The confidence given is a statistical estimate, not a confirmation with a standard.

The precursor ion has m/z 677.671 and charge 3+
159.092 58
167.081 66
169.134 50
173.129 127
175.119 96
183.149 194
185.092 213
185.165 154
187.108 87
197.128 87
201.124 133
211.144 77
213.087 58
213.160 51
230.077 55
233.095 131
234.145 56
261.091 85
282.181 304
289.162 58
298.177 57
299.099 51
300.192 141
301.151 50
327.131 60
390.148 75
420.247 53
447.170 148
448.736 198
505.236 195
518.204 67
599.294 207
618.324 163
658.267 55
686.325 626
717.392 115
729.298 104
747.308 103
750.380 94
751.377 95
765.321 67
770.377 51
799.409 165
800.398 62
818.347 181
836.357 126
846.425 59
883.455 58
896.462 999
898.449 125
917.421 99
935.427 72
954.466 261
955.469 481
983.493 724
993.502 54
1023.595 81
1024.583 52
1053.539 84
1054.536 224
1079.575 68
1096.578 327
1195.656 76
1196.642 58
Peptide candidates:
  EMFGAGTAAVISPISGFGYR - almost certain, 99%
Molecular formula: C92H139N23O27S
Calculated monoisotopic mass: 2029.9931 Da
Bond coverage: 10 of 19
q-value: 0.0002
Order not shown by the fragments: E1-M2, F3-A8, G16-Y19
Fragment assignments: 175.119 (y1); 599.294 (y5); 686.325 (y6); 799.409 (y7); 896.462 (y8); 448.736 (y8++); 983.493 (y9); 1096.578 (y10); 1195.656 (y11); 261.091 (b2); 765.321 (b8); 836.357 (b9); 935.427 (b10); 390.148 (b3-H2O); 447.170 (b4-H2O); 518.204 (b5-H2O); 747.308 (b8-H2O); 818.347 (b9-H2O); 917.421 (b10-H2O); 233.095 (a2); 167.081 (internal SP-H2O); 173.129 (internal IS-CO); 183.149 (internal PI-CO); 185.092 (internal SP); 185.165 (internal VI-CO); 201.124 (internal IS); 211.144 (internal PI); 213.160 (internal VI); 298.177 (internal ISP); 301.151 (internal AGTA)
Apparently also in the isolation window: VSLVGFGSWSVSK/2 at m/z 676.86, with 187.108 (b2); 234.145 (y2); 300.192 (b3); 420.247 (y4); 750.380 (y7); 954.466 (y9); 1053.539 (y10)

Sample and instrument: Sample species: Maribacter sp. MAR_2009_72. Sample details: strain: MAR_2009_72 (DSM 29384); material: cells; medium: HaHa_100V with 0.3 g/L casamino acids; treatment: galactose; dose: 2 g/L; time: harvest at OD600 0.25. The proteins underwent trypsin digestion. Fragmentation was carried out by HCD, with Q Exactive HF as the instrument.